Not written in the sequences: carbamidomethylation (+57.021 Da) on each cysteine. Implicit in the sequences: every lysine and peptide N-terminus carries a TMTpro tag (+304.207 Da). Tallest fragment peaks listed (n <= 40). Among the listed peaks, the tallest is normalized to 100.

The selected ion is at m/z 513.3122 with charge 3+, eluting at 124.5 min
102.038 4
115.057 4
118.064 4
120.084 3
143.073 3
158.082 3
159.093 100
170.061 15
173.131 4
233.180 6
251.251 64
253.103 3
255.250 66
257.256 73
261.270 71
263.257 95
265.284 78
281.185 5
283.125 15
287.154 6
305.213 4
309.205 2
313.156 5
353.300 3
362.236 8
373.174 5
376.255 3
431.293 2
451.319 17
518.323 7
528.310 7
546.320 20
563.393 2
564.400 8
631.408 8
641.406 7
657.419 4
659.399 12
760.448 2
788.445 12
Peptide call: GPSLEWLK
Match probability: 99%
Modified residues: only the fixed ones
Elemental formula: C60[13C]14H118N12[15N]4O18
Precursor error: -0.9 ppm
Matched intensity: 27%
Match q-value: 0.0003
Precursor neutral mass: 1536.915 Da
Fragment matches:
102.038 4 unknown
115.057 4 unknown
118.064 4 unknown
120.084 3 unknown
143.073 3 unknown
158.082 3 unknown
159.093 100 imm W
170.061 15 unknown
173.131 4 unknown
233.180 6 unknown
251.251 64 unknown
253.103 3 unknown
255.250 66 unknown
257.256 73 unknown
261.270 71 unknown
263.257 95 unknown
265.284 78 unknown
281.185 5 unknown
283.125 15 unknown
287.154 6 unknown
305.213 4 tag ion
309.205 2 unknown
313.156 5 unknown
353.300 3 unknown
362.236 8 b1
373.174 5 unknown
376.255 3 unknown
431.293 2 a2
451.319 17 y1
518.323 7 a3
528.310 7 b3-H2O
546.320 20 b3
563.393 2 unknown
564.400 8 y2
631.408 8 a4
641.406 7 unknown
657.419 4 unknown
659.399 12 b4
760.448 2 a5
788.445 12 b5

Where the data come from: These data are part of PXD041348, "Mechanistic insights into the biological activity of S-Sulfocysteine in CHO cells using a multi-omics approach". The specimen is from Cricetulus griseus. Recorded for this sample: run type: fraction series; strain: CHO-K1 GS; material: cells; extract: tryptic peptides, high pH reversed-phase fraction; fraction: fraction 4. For digestion, trypsin was used. Instrument used: timsTOF Pro.